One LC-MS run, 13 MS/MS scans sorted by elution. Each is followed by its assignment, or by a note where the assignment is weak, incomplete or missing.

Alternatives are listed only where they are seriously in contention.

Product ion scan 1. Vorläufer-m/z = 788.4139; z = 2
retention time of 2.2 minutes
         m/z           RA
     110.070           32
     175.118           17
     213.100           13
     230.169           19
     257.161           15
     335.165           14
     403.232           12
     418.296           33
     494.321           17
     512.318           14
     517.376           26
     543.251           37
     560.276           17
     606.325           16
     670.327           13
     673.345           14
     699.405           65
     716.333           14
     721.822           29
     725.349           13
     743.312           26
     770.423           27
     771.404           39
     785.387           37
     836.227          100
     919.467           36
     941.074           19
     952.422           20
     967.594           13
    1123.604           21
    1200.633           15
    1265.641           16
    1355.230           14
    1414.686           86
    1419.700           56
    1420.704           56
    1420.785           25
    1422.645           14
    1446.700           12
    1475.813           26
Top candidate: (+304.21)-LVNC(+57.02)PQNPSSR
Probability correct: 0.99
Modifications: a TMTpro tag on the N-terminus and carbamidomethylation on C4
Theoretical neutral mass: 1574.8160 Da
Fragment ions: 175.12 y1, 418.30 b1, 543.25 y5-17, 560.28 y5, 670.33 y6-18, 785.39 y7

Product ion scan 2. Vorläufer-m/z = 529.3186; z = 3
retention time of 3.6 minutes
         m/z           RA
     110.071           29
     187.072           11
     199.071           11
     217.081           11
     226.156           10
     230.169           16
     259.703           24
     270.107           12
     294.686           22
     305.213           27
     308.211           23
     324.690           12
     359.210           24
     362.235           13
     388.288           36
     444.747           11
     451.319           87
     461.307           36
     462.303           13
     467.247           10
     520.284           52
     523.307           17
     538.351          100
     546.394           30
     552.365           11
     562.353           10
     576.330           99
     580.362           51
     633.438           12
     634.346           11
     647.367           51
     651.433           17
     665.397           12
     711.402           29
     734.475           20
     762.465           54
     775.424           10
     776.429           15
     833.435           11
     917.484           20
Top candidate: K(+304.21)LSEIMEK(+304.21)
Probability correct: 0.85
Modifications: a TMTpro tag on K1 and a TMTpro tag on K8
Theoretical neutral mass: 1584.9406 Da
Fragment ions: 305.21 intact tag, 308.21 b3-18(2+), 451.32 y1, 546.39 b2, 562.35 y2-18, 580.36 y2, 711.40 y3, 734.48 a4, 762.47 b4

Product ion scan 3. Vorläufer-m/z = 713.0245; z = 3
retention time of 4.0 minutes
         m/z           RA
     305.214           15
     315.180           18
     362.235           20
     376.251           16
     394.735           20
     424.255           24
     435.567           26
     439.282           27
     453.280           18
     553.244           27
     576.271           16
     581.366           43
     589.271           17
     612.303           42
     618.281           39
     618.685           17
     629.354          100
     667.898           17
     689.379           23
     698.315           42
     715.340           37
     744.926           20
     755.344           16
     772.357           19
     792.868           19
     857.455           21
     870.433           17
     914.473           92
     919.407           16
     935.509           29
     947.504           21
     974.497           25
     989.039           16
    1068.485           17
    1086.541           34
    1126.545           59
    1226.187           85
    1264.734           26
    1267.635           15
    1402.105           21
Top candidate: (+304.21)-GPP(+15.99)GPMGPP(+15.99)GLAGPP(+15.99)GESGR
Probability correct: 0.35
Fragment ions: 305.21 intact tag, 362.24 b1, 553.24 int. PP(+15.99)GPMG, 612.30 y13(2+), 618.28 y6, 629.35 b4, 698.32 y7-17, 715.34 y7, 772.36 y8, 857.46 b6, 914.47 b7, 1126.55 y12

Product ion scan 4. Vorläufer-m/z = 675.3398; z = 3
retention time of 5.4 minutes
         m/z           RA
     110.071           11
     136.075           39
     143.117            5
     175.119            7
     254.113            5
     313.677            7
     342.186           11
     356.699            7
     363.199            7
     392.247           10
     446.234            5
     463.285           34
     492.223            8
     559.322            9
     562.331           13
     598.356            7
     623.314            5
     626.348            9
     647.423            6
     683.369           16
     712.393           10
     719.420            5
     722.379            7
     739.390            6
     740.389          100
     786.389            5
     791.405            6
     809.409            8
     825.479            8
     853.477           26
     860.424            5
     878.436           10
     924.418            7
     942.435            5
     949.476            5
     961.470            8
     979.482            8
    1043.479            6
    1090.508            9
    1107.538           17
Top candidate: (+304.21)-SAYGGLQTS(-18.01)SYLM(+15.99)STR
Probability correct: 0.40
Other possibilities: (+304.21)-SAYGGLQTSS(-18.01)YLM(+15.99)STR, 0.40; (+304.21)-SAYGGLQT(-18.01)SSYLM(+15.99)STR, 0.05
Fragment ions under the best match: 136.08 immonium Y, 175.12 y1, 363.20 y3, 392.25 b1, 446.23 y4-64, 463.29 b2, 492.22 y4-18, 559.32 y5-64, 598.36 a3, 623.31 y5, 626.35 b3, 683.37 b4, 712.39 a5, 722.38 b5-18, 740.39 b5, 786.39 y6, 825.48 a6, 853.48 b6, 878.44 y8-64, 924.42 y8-18, 942.44 y8, 979.48 y9-64, 1043.48 y9, 1107.54 y10-64

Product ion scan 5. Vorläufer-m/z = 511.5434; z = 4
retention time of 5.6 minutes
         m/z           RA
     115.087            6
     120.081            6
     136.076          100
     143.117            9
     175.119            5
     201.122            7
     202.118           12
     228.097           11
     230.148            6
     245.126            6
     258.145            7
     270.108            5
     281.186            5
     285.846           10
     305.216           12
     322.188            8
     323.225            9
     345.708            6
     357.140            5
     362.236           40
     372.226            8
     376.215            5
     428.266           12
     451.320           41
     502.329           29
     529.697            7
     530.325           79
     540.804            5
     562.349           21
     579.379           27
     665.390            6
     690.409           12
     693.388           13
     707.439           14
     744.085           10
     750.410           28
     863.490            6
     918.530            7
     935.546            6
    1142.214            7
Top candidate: (+304.21)-GPAYGLSREVQQK(+304.21) as its M+2 isotope
Probability correct: 0.50
Other possibilities: (+304.21)-GPAYGLSREVQ(+0.98)QK(+304.21) as its M+1 isotope, 0.40
Fragment ions under the best match: 136.08 immonium Y, 201.12 int. LS, 258.15 int. GLS, 305.22 intact tag, 345.71 y3-17(2+), 362.24 b1, 451.32 y1, 502.33 a3, 530.33 b3, 562.35 y2-17, 579.38 y2, 665.39 a4, 690.41 y3-17, 693.39 b4, 707.44 y3, 750.41 b5, 863.49 b6, 918.53 y5-17, 935.55 y5

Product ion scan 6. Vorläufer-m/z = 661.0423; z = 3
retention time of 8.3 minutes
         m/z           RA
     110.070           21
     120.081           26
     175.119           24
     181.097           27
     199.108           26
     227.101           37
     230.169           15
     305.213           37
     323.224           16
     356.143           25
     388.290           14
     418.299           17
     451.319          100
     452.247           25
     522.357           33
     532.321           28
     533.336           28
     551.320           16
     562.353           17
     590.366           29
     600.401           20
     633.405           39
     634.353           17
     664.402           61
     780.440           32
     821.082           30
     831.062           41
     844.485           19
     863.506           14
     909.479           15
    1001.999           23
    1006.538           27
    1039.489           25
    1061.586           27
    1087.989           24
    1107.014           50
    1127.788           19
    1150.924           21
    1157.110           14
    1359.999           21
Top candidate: (+304.21)-M(+15.99)VLPTIPEEEAK(+304.21)
Probability correct: 0.99
Modifications: a TMTpro tag on the N-terminus, oxidation on M1 and a TMTpro tag on K12
Theoretical neutral mass: 1980.1099 Da
Fragment ions: 305.21 intact tag, 356.14 int. PEE, 451.32 y1, 452.25 b1, 522.36 y2, 551.32 b2, 600.40 b3-64, 664.40 b3, 780.44 y4, 844.49 b5-18, 909.48 y5, 1006.54 y6

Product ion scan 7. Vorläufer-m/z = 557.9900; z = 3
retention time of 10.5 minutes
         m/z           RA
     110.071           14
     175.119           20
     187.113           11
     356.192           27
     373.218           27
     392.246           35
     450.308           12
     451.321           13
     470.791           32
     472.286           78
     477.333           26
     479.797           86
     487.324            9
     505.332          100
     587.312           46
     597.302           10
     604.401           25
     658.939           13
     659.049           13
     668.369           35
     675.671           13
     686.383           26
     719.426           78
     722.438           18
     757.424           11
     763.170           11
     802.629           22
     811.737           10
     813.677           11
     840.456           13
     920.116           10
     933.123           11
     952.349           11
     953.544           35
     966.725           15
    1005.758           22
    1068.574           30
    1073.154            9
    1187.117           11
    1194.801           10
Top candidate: (+304.21)-SLVDLT(-18.01)AVDVPTR
Probability correct: 0.90
Modifications: a TMTpro tag on the N-terminus and dehydration on T6
Theoretical neutral mass: 1670.9528 Da
Fragment ions: 175.12 y1, 187.11 y3(2+), 356.19 y3-17, 373.22 y3, 392.25 b1, 472.29 y4, 477.33 a2, 487.32 b2-18, 505.33 b2, 587.31 y5, 604.40 b3, 668.37 y6-18, 686.38 y6, 719.43 b4, 757.42 y7, 840.46 y8, 953.54 y9, 1068.57 y10

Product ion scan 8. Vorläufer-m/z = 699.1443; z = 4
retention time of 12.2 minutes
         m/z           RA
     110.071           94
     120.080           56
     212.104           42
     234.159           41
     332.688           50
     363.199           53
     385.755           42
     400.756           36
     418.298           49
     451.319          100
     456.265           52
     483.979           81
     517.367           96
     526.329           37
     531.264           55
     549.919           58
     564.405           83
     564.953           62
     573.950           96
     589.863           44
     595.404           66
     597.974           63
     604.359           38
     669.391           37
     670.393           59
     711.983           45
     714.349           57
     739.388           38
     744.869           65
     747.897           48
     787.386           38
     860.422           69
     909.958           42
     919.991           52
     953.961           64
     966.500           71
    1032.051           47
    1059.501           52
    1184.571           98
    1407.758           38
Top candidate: (+304.21)-IVITGDADIDHDQVLVQAIK(+304.21) and a sodium ion in place of a proton (+21.982 Da), position not fixed by the fragments
Probability correct: 0.40
Fragment ions: 110.07 immonium H, 418.30 b1, 451.32 y1, 517.37 b2, 564.41 y2, 670.39 y9(2+), 787.39 b12-18(2+), 860.42 b13(2+), 909.96 b14(2+), 966.50 b15(2+), 1032.05 y16(2+)

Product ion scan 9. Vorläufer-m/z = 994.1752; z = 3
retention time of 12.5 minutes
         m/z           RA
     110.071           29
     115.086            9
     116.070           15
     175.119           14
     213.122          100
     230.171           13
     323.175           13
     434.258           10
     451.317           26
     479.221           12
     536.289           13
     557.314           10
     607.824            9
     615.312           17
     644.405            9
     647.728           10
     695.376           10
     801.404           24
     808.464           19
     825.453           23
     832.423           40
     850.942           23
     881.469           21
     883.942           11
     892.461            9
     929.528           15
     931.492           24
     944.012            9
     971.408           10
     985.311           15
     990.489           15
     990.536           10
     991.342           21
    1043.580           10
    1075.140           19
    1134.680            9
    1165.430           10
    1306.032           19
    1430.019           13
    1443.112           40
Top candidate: (+304.21)-FGGEHVPNSPFQVTALAGDQPSVQPP
Probability correct: 0.90
Modifications: a TMTpro tag on the N-terminus
Theoretical neutral mass: 2979.5051 Da
Fragment ions: 110.07 immonium H, 116.07 y1, 213.12 y2, 615.31 b9(2+), 695.38 b4, 801.40 b12(2+), 832.42 b5, 850.94 b13(2+), 892.46 b14-18(2+), 931.49 b6

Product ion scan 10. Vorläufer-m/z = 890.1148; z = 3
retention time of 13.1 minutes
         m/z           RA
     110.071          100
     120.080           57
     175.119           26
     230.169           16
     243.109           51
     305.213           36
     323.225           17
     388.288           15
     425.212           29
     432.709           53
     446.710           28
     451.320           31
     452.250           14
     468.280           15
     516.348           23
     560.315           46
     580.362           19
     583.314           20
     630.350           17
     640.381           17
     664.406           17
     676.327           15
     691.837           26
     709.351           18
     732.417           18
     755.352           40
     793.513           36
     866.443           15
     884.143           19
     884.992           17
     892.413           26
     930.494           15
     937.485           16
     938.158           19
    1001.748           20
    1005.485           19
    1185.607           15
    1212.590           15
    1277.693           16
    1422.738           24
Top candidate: (+304.21)-YDGN(+0.98)HIPGSPLQFYVDAINSR
Probability correct: 0.98
Modifications: a TMTpro tag on the N-terminus and deamidation on N4
Theoretical neutral mass: 2667.3254 Da
Fragment ions: 110.07 immonium H, 120.08 immonium F, 175.12 y1, 305.21 intact tag, 446.71 b5(2+), 452.25 int. PGSPL, 468.28 b1, 560.32 y5, 583.31 b2, 755.35 b4, 866.44 b13(2+), 892.41 b5, 937.49 y8, 1005.49 b6, 1212.59 y10, 1422.74 y12

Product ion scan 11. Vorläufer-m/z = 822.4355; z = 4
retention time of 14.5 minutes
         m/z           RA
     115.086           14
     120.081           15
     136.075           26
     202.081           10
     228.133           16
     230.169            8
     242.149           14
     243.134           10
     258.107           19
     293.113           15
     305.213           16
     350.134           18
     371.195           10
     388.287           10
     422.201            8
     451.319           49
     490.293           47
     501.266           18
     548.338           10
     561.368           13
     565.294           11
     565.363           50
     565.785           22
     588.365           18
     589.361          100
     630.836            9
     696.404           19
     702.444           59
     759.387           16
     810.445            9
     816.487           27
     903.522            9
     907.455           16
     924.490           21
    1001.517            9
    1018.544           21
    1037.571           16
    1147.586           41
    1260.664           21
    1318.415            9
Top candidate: (+304.21)-GQVLNSDELQELYEGLRLNNMNK(+304.21) as its M+1 isotope
Probability correct: 0.60
Other possibilities: (+304.21)-GQVLNSDELQ(+0.98)ELYEGLRLNNMNK(+304.21), 0.25; (+304.21)-GQVLNSDELQELYEGLRLN(+0.98)NMNK(+304.21), 0.10
Fragment ions under the best match: 136.08 immonium Y, 202.08 int. NS, 228.13 int. QV, 242.15 int. LQ, 243.13 int. EL, 258.11 int. QE, 293.11 int. YE, 305.21 intact tag, 350.13 int. YEG, 451.32 y1, 490.29 b2, 548.34 y2-17, 561.37 a3, 565.36 y2, 589.36 b3, 696.40 y3, 702.44 b4, 810.45 y4, 816.49 b5, 903.52 b6, 907.46 y5-17, 924.49 y5, 1001.52 b7-17, 1018.54 b7, 1037.57 y6, 1147.59 b8, 1260.66 b9

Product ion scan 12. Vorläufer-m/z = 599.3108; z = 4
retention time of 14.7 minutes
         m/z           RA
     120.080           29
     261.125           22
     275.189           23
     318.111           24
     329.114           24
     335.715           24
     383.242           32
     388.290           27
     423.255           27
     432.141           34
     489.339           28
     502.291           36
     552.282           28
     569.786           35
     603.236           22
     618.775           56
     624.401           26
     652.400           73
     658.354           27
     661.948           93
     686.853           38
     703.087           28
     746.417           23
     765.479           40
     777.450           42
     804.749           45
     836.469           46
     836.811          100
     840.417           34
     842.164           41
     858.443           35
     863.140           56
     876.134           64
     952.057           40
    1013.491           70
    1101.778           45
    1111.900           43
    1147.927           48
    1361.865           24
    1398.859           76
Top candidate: (+304.21)-SC(+57.02)QMNLVADLVQEVQQAR as its M+1 isotope
Probability correct: 0.40
Fragment ions: 552.28 b2, 840.42 y7-18, 858.44 y7

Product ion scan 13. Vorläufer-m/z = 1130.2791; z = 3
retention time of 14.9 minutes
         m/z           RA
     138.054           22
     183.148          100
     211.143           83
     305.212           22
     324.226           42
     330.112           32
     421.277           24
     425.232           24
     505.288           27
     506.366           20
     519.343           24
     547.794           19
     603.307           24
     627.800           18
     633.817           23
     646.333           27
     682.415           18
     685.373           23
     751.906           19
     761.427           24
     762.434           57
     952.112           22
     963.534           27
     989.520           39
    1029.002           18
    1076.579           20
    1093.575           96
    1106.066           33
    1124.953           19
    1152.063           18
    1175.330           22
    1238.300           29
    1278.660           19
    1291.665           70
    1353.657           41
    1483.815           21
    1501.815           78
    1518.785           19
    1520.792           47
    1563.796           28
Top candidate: (+304.21)-LTQ(+0.98)DSRMESPIPILPLPTPDAETEK(+304.21) as its M+1 isotope
Probability correct: 0.45
Fragment ions: 305.21 intact tag, 324.23 int. IPI, 421.28 int. PIPI, 519.34 b2, 633.82 b8(2+), 646.33 y9(2+), 989.52 b6-17, 1093.58 y7, 1291.67 y9, 1353.66 b9, 1501.82 y11, 1563.80 b11

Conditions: Biological source: Homo sapiens. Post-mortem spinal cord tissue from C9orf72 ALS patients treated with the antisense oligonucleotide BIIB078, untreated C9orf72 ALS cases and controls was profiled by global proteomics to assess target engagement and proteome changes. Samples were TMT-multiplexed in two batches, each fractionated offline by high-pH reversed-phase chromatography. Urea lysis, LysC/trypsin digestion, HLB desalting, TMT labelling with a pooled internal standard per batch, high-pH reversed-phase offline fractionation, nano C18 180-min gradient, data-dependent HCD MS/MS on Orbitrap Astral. The sample: run type: fraction series; material: spinal cord tissue; extract: high-pH reversed-phase peptide fraction; fraction: 86. Digested with trypsin. Note that the data were acquired on Orbitrap Astral with HCD fragmentation.